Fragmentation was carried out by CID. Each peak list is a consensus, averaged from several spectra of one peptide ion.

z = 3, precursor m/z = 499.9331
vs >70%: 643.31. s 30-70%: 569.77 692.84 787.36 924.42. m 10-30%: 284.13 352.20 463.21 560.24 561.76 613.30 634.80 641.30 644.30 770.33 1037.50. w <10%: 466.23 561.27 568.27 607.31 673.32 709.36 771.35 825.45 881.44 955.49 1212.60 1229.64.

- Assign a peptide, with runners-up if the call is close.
  1. IVFTIHNLEFGAH, secure, 99%

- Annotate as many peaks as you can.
  284.13 y3, 352.20 internal TIH, 466.23 internal TIHN, 560.24 y5, 561.27 y10-NH3 2+, 569.77 y10 2+, 634.80 y11-NH3 2+, 643.31 y11 2+, 673.32 y6, 692.84 y12 2+, 770.33 y7-NH3, 787.36 y7, 825.45 b7, 924.42 y8, 1037.50 y9

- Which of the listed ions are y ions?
  y3, y5, y6, y7, y8, y9, y10, y11 and y12.

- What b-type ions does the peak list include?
  b7.